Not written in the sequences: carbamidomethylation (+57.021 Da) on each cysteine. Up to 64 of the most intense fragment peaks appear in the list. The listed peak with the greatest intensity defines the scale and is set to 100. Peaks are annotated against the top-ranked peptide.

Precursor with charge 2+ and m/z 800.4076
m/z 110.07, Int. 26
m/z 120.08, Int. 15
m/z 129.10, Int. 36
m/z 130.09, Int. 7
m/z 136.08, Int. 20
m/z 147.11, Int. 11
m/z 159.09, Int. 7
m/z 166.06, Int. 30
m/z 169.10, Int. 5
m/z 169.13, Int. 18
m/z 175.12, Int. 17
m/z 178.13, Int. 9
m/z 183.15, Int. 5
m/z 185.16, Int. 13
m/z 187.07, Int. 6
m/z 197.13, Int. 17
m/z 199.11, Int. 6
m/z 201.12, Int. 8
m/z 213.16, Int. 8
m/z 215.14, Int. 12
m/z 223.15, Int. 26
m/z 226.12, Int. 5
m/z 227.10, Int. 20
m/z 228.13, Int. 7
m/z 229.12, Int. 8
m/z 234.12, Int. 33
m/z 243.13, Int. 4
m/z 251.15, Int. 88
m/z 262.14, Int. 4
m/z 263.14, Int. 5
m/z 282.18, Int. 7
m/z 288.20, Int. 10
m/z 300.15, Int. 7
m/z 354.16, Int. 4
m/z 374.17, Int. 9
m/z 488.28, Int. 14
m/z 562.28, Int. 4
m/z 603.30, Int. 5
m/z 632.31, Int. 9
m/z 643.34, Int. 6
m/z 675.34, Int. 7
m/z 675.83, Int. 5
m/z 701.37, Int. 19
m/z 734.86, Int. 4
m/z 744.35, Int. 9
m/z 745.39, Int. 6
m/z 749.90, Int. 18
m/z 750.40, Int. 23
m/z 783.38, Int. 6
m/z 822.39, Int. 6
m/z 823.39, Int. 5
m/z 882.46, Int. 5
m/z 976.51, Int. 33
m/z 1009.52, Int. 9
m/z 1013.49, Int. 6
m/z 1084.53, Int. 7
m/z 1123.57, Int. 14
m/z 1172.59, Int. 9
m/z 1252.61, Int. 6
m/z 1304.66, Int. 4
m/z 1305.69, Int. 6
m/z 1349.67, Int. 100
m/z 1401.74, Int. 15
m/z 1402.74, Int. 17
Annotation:
- 175.12: y1
- 288.20: y2
- 488.28: y4
- 976.51: y8
- 1123.57: y9
- 562.28: y9++
- 1252.61: y10
- 1349.67: y11
- 675.34: y11++
- 251.15: b2
- 734.86: y12-H2O++
- 223.15: a2
- 187.07: internal DA
- 199.11: internal PE-CO
- 201.12: internal ID-CO
- 215.14: internal EI-CO
- 227.10: internal PE
- 229.12: internal ID
- 243.13: internal EI
- 300.15: internal IDA
- 374.17: internal PEF
- 110.07: Imm-H
- 120.08: Imm-F
- 136.08: Imm-Y
Possible sequences:
* LHPEFPYIDAEIR (0.90)
Modifications: none; Elemental formula: C75H110N18O21; Matched intensity: 52%; Backbone bonds with an ion: 7 of 12; Protein: Glycerol-3-phosphate dehydrogenase (100113822, A0A7M7QC69); Location: 515-527; Neutral mass: 1598.801 Da

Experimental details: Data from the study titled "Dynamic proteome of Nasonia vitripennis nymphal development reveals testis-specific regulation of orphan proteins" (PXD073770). In terms of species, the sample is from Nasonia vitripennis. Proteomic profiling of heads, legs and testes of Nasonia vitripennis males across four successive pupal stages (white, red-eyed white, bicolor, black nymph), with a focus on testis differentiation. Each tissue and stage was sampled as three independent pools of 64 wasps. Digestion protease: trypsin. Source instrument: Q Exactive HF.